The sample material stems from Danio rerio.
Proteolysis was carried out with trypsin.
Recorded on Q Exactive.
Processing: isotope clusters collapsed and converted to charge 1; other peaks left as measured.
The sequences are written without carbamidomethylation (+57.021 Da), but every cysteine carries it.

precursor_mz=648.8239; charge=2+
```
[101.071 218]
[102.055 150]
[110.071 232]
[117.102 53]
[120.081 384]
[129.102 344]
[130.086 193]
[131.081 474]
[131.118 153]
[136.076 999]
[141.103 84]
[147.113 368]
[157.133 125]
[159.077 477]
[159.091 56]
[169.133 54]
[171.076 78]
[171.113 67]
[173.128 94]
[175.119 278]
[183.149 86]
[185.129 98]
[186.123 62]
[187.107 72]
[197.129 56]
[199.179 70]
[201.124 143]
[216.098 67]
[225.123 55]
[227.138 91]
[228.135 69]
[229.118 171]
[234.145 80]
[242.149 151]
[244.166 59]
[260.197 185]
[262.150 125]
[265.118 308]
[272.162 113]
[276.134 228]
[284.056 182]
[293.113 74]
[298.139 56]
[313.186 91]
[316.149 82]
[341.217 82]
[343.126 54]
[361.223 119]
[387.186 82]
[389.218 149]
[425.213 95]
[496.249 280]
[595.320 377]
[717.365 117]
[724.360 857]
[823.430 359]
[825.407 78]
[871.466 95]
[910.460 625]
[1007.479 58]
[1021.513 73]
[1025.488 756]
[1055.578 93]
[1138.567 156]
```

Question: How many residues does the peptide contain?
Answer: Peptide length = 12 residues.

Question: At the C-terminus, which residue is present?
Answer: Arginine, R.

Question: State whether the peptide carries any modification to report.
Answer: Modifications to report: none.

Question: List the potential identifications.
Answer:
1) SALDSVEVAYSR | very strong

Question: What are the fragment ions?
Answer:
102.06,imm. E
131.08,a2
136.08,imm. Y
157.13,internal-AL-CO
159.08,b2
171.11,internal-VA
175.12,y1
185.13,internal-AL
187.11,internal-SV
201.12,internal-LD-CO
229.12,internal-LD
244.17,a3
262.15,y2
272.16,b3
298.14,internal-LDS-H2O
316.15,internal-LDS
387.19,b4
425.21,y3
496.25,y4
595.32,y5
724.36,y6
823.43,y7
910.46,y8
1007.48,y9-H2O
1025.49,y9
1138.57,y10

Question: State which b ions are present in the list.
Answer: b2, b3 and b4.

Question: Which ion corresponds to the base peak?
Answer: The ion at m/z 136.076 is imm. Y, corresponding to the immonium ion of tyrosine.

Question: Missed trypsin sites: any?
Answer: None were missed.